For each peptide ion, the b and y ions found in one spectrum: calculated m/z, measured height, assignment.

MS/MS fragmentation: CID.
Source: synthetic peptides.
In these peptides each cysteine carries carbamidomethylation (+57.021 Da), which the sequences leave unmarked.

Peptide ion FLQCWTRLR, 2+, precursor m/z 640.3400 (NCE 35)
261.160,243 (b2)
273.180,10 (y4²⁺)
288.203,270 (y2)
366.219,53 (y5²⁺)
389.218,213 (b3)
444.304,111 (y3)
446.235,174 (y6²⁺)
510.264,656 (y7²⁺)
545.352,186 (y4)
549.249,193 (b4)
553.284,93 (b8²⁺)
566.806,282 (y8²⁺)
731.431,184 (y5)
735.328,125 (b5)
836.376,47 (b6)
891.462,210 (y6)
992.477,651 (b7)
1019.520,118 (y7)
1105.561,999 (b8)
1132.604,22 (y8)

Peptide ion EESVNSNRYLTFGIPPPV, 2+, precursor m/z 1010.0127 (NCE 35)
312.192,55 (y3)
346.124,1 (b3)
409.245,688 (y4)
445.193,3 (b4)
522.329,5 (y5)
540.241,4 (b9²⁺)
559.236,3 (b5)
579.350,13 (y6)
630.361,2 (y11²⁺)
646.268,2 (b6)
647.307,1 (b11²⁺)
687.382,7 (y12²⁺)
720.841,5 (b12²⁺)
726.419,27 (y7)
749.352,10 (b13²⁺)
760.311,8 (b7)
787.920,10 (y14²⁺)
805.894,19 (b14²⁺)
827.466,24 (y8)
837.454,7 (y15²⁺)
854.420,32 (b15²⁺)
902.947,35 (b16²⁺)
916.412,17 (b8)
940.550,12 (y9)
945.491,12 (y17²⁺)
951.473,15 (b17²⁺)
1079.475,8 (b9)
1103.614,11 (y10)
1192.559,40 (b10)
1259.715,7 (y11)
1293.607,39 (b11)
1373.758,6 (y12)
1440.675,62 (b12)
1460.790,6 (y13)
1497.697,14 (b13)
1574.833,12 (y14)
1610.781,999 (b14)
1673.901,1 (y15)
1707.834,8 (b15)
1760.933,1 (y16)
1804.886,1 (b16)
1901.939,1 (b17)

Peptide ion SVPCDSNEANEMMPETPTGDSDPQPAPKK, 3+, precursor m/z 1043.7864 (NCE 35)
372.261,19 (y3)
383.235,118 (y7²⁺)
443.298,6 (y4)
444.191,20 (b4)
484.264,27 (y9²⁺)
540.350,108 (y5)
559.218,20 (b5)
570.288,20 (y11²⁺)
669.338,150 (y13²⁺)
719.862,137 (y14²⁺)
765.462,423 (y7)
784.384,32 (y15²⁺)
832.910,999 (y16²⁺)
880.489,65 (y8)
889.336,39 (b8)
898.430,176 (y17²⁺)
967.521,338 (y9)
1028.472,204 (y19²⁺)
1121.012,114 (y21²⁺)
1139.569,42 (y11)
1185.533,114 (y22²⁺)
1203.458,41 (b11)
1240.617,23 (y12)
1242.554,57 (y23²⁺)
1286.071,194 (y24²⁺)
1334.499,61 (b12)
1337.670,82 (y13)
1438.717,26 (y14)
1465.539,397 (b13)
1567.760,19 (y15)
1664.813,27 (y16)
1691.635,16 (b15)
1792.682,26 (b16)
1795.853,3 (y17)
1889.735,7 (b17)

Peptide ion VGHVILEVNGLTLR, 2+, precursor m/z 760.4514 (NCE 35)
288.203,23 (y2)
294.156,214 (b3)
374.721,1 (b7²⁺)
389.251,119 (y3)
393.224,248 (b4)
424.255,3 (b8²⁺)
451.259,3 (y8²⁺)
481.277,1 (b9²⁺)
502.335,63 (y4)
506.309,352 (b5)
509.788,5 (b10²⁺)
559.356,170 (y5)
564.343,10 (y10²⁺)
566.330,5 (b11²⁺)
616.854,11 (b12²⁺)
619.393,360 (b6)
673.396,338 (b13²⁺)
673.399,338 (y6)
682.406,625 (y12²⁺)
748.435,251 (b7)
772.468,355 (y7)
847.504,261 (b8)
901.510,594 (y8)
961.547,137 (b9)
1014.594,827 (y9)
1018.568,56 (b10)
1127.678,999 (y10)
1131.652,166 (b11)
1226.747,274 (y11)
1232.700,39 (b12)
1345.784,23 (b13)
1363.806,2 (y12)
1420.827,1 (y13)

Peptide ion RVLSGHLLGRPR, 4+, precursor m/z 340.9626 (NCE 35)
136.589,6 (y2²⁺)
143.429,10 (y3³⁺)
175.119,58 (y1)
185.134,11 (b3²⁺)
200.131,7 (y5³⁺)
214.640,12 (y3²⁺)
217.463,6 (b6³⁺)
243.151,64 (y4²⁺)
255.157,24 (b7³⁺)
256.177,183 (b2)
257.161,24 (b5²⁺)
272.172,82 (y2)
283.512,667 (y7³⁺)
292.852,14 (b8³⁺)
299.693,508 (y5²⁺)
302.519,229 (y8³⁺)
311.859,373 (b9³⁺)
325.690,495 (b6²⁺)
331.530,289 (y9³⁺)
356.235,999 (y6²⁺)
363.893,59 (b10³⁺)
369.224,180 (y10³⁺)
369.261,180 (b3)
382.232,65 (b7²⁺)
402.247,85 (y11³⁺)
424.764,223 (y7²⁺)
428.273,43 (y3)
453.275,290 (y8²⁺)
456.293,57 (b4)
467.285,17 (b9²⁺)
485.294,58 (y4)
496.791,227 (y9²⁺)
513.314,334 (b5)
545.336,16 (b10²⁺)
553.333,81 (y10²⁺)
593.862,5 (b11²⁺)
598.378,19 (y5)
602.867,10 (y11²⁺)
650.373,35 (b6)
711.462,4 (y6)

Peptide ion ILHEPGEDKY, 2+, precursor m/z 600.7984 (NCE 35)
182.081,50 (y1)
227.175,42 (b2)
306.137,1 (y5²⁺)
310.176,62 (y2)
324.179,3 (b6²⁺)
354.664,4 (y6²⁺)
364.234,177 (b3)
388.701,21 (b7²⁺)
419.185,11 (y7²⁺)
425.203,89 (y3)
446.214,21 (b8²⁺)
487.714,999 (y8²⁺)
493.277,422 (b4)
510.261,444 (b9²⁺)
544.256,145 (y9²⁺)
554.246,37 (y4)
590.330,28 (b5)
611.267,29 (y5)
647.351,28 (b6)
708.320,597 (y6)
776.394,172 (b7)
837.362,150 (y7)
891.421,168 (b8)
974.421,139 (y8)
1019.516,65 (b9)
1087.505,5 (y9)

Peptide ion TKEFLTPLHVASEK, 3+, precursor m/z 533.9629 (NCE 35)
180.100,1 (b3²⁺)
182.097,1 (y3²⁺)
217.616,13 (y4²⁺)
230.150,487 (b2)
253.634,1 (b4²⁺)
267.150,3 (y5²⁺)
276.155,27 (y2)
310.176,10 (b5²⁺)
335.680,389 (y6²⁺)
359.193,375 (b3)
360.700,93 (b6²⁺)
363.187,134 (y3)
392.222,36 (y7²⁺)
409.226,57 (b7²⁺)
434.225,326 (y4)
465.768,17 (b8²⁺)
491.272,871 (y9²⁺)
506.261,154 (b4)
533.293,2 (y5)
534.298,4 (b9²⁺)
547.814,138 (y10²⁺)
583.832,105 (b10²⁺)
619.345,269 (b5)
619.351,269 (b11²⁺)
621.348,715 (y11²⁺)
662.867,49 (b12²⁺)
670.352,470 (y6)
720.393,268 (b6)
727.388,263 (b13²⁺)
749.917,20 (y13²⁺)
783.436,92 (y7)
817.445,26 (b7)
880.489,999 (y8)
930.529,144 (b8)
981.536,261 (y9)
1067.588,8 (b9)
1094.620,65 (y10)
1166.657,1 (b10)
1237.694,2 (b11)
1241.689,2 (y11)